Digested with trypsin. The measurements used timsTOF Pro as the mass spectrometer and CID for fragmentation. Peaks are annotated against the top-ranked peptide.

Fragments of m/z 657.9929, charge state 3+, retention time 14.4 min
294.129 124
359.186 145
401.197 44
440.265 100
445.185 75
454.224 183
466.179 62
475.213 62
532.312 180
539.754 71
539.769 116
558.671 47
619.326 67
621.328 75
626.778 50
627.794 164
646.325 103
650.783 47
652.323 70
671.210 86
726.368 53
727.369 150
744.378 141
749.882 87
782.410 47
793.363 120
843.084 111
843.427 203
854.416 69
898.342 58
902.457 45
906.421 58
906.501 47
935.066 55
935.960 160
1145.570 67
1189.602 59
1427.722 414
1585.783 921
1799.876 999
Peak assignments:
539.769  b10^2+
652.323  prec-NH3^3+
749.882  y13^2+
793.363  b8
935.960  y17^2+
1427.722  y12
1585.783  y14
1799.876  y16
Proposed peptide: TADVSAFTRELYGSEAVR (0.90)
Mods: none | Mass error: -6.5 ppm | Share of listed intensity explained: 50% | Bonds covered: 7 of 17 | Precursor neutral mass: 1970.957 Da